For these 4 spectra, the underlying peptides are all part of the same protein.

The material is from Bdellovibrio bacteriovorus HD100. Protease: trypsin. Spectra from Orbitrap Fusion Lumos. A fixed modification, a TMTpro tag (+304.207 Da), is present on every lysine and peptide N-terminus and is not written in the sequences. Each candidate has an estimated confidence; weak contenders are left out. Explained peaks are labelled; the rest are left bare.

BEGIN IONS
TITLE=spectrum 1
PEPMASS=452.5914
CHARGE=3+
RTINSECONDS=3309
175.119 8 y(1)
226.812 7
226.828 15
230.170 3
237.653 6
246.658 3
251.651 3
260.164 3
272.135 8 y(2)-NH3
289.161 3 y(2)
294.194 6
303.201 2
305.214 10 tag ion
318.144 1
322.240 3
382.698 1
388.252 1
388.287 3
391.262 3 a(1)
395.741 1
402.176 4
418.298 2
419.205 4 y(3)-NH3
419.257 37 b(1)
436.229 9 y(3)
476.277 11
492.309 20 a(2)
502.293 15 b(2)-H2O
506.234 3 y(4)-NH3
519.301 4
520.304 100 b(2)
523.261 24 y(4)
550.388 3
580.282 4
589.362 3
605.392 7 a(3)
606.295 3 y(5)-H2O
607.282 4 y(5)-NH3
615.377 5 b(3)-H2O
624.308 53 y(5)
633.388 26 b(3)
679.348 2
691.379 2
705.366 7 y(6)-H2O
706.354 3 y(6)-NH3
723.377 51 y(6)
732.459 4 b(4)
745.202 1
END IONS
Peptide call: NTIVTSFNR
Estimated confidence: secure, 99%
Not ruled out: none in contention

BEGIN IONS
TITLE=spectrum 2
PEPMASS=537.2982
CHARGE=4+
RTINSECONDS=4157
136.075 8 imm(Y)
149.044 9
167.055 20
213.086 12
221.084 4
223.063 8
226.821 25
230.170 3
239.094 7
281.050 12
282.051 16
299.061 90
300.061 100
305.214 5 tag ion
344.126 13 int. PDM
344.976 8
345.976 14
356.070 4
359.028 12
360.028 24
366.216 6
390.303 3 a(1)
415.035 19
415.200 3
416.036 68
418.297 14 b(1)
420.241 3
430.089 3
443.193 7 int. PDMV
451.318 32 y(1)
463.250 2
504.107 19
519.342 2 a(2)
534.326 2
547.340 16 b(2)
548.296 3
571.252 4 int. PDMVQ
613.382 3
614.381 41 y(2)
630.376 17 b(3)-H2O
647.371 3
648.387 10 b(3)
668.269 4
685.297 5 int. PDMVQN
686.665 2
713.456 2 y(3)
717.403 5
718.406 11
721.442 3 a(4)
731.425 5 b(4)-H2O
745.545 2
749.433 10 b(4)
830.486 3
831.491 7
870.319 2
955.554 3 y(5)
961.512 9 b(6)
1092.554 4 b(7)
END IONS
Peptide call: IETTPDMVQNVYK
Estimated confidence: secure, 98%
Not ruled out: none in contention

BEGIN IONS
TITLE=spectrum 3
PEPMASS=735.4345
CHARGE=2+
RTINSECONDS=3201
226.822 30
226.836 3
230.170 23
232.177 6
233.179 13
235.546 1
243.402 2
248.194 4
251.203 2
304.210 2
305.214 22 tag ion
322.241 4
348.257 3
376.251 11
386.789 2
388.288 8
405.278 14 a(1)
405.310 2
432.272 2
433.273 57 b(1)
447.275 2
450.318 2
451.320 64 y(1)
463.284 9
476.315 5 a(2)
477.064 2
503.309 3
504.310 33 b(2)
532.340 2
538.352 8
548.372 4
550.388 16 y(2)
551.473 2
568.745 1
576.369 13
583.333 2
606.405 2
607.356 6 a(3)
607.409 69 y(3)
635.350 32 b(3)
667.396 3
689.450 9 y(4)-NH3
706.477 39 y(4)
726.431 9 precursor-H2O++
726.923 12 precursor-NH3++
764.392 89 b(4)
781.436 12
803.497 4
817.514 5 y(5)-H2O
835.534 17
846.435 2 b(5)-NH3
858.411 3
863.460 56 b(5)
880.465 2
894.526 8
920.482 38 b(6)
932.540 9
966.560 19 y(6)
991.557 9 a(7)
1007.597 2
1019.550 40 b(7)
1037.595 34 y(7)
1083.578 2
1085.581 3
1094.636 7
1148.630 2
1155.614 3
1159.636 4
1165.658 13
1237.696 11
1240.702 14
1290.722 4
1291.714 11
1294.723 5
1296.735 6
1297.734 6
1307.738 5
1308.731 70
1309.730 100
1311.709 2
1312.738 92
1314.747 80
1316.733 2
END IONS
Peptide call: QAMEVGVK
Estimated confidence: secure, 99%
Not ruled out: none in contention

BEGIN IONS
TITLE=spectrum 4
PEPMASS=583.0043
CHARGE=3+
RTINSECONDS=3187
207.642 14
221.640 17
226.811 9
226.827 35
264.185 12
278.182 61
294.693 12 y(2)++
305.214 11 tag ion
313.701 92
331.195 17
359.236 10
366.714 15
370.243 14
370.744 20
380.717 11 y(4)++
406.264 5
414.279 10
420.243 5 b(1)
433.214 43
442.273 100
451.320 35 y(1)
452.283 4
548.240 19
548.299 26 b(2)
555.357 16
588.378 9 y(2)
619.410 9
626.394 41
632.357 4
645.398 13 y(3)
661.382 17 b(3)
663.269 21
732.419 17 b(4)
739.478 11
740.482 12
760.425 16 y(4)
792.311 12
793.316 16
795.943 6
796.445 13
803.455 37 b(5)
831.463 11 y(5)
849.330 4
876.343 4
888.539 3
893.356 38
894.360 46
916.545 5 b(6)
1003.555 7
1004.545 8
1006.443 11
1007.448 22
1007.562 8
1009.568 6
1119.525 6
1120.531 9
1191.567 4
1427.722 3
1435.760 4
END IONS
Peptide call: DQLAAIADGHK
Estimated confidence: secure, 99%
Not ruled out: none in contention
Looks chimeric with: HLALITEDDGNSR [z=3] - y(4) 433.214 | y(5) 548.240 | b(2) 555.357 | b(3) 626.394 | y(6) 663.269 | b(4) 739.478 | y(7) 792.311 | y(8) 893.356 | y(9) 1006.443 | y(10) 1119.525

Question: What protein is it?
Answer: Aconitate hydratase A (leuC, Q6MJJ3).

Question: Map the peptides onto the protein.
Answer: IETTPDMVQNVYK (5-17), DQLAAIADGHK (284-294), QAMEVGVK (379-386), NTIVTSFNR (443-451).

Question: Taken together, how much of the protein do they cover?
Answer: They cover 41 of 752 residues (5%).